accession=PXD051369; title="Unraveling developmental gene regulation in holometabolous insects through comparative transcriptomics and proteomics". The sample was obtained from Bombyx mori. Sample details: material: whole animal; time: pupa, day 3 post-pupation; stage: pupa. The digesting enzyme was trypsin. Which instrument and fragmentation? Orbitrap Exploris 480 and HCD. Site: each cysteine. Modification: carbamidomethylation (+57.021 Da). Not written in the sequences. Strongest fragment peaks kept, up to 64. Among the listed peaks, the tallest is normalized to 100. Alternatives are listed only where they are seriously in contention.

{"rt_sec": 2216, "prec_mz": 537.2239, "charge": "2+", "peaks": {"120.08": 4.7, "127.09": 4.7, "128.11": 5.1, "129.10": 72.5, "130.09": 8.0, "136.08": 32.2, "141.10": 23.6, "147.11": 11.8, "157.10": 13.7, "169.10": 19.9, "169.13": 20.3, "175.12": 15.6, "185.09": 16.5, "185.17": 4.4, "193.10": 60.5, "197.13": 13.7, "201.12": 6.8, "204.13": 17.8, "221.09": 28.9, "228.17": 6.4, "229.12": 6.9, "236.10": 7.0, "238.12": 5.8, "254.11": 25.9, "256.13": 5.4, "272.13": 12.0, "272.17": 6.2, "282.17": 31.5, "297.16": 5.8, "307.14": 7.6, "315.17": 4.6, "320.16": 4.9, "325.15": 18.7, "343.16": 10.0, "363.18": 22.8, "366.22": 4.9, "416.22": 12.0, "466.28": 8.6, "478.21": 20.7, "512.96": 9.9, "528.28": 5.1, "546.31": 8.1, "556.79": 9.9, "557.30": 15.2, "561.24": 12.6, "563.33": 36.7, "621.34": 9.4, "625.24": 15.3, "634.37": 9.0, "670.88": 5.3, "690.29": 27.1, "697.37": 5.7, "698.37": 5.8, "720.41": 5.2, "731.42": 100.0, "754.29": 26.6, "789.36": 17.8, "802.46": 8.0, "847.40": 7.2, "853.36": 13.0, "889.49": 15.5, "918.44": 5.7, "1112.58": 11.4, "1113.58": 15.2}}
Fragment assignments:
- 175.12: y1+
- 363.18: y3+
- 478.21: y4+
- 625.24: y5+
- 754.29: y6+
- 853.36: y7+
- 221.09: b2+
- 320.16: b3+
- 561.24: y5-CH4SO+
- 690.29: y6-CH4SO+
- 789.36: y7-CH4SO+
- 193.10: a2+
- 136.08: immonium Y
Call: GYVEM[Oxidation]N[Deamidated]GMR - confident, 99%
PTMs: oxidation on M5 and deamidation on N6; Precursor error: +1.4 ppm; Bond coverage: 6 of 8; Source protein: Uncharacterized protein (A0A8R2AQY1); Protein positions: 342-350; Protein's organism: Bombyx mori; Measured neutral mass: 1072.433 Da; Residues the ladder does not order: G1-Y2, G7-M8